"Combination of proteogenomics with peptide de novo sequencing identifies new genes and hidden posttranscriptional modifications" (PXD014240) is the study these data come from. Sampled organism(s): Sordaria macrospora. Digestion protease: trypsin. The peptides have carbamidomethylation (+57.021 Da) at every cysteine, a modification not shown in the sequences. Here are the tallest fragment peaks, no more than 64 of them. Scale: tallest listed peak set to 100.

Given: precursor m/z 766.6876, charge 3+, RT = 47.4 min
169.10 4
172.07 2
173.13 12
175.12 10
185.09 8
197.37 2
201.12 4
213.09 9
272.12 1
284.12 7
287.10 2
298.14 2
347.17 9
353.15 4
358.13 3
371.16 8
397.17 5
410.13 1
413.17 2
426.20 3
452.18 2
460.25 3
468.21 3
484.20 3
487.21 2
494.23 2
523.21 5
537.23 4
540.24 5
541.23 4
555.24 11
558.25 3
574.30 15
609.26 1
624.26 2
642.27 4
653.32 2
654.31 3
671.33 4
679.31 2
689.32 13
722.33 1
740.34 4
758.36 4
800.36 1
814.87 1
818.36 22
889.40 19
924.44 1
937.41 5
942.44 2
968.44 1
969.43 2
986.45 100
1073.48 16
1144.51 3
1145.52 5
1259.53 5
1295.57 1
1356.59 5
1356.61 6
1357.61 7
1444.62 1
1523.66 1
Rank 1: SLNGDALSPSPDASPAEDNIGDR
Match confidence: near certain, 99%
Other contenders: none
Molecular formula: C93H148N28O40
Calculated monoisotopic mass: 2297.0408 Da
Mass error: +0.1 ppm
Explained intensity: 85%
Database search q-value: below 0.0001
Organism: Sordaria macrospora
Residues whose order the peaks leave open: S1-L2, N3-D5, P9-S10, G21-D22
Marked peaks: 175.12 = y_1, 347.17 = y_3, 460.25 = y_4, 574.30 = y_5, 689.32 = y_6, 818.36 = y_7, 889.40 = y_8, 986.45 = y_9, 1073.48 = y_10, 1144.51 = y_11, 1259.53 = y_12, 1356.61 = y_13, 201.12 = b_2, 487.21 = b_5, 558.25 = b_6, 671.33 = b_7, 758.36 = b_8, 942.44 = b_10, 968.44 = y_9-H2O, 969.43 = y_9-NH3, 1523.66 = y_15-NH3, 298.14 = b_3-NH3, 540.24 = b_6-H2O, 653.32 = b_7-H2O, 654.31 = b_7-NH3, 924.44 = b_10-H2O, 1295.57 = b_14-NH3, 173.13 = a_2, 169.10 = internal PA, 172.07 = internal NG, 185.09 = internal SP, 213.09 = internal PD, 272.12 = internal SPS, 284.12 = internal PDA, 287.10 = internal NGD, 358.13 = internal NGDA, 371.16 = internal SPDA, 397.17 = internal PSPD, 413.17 = internal PAED, 468.21 = internal PSPDA, 555.24 = internal PSPDAS, 1357.61 = y_13 isotope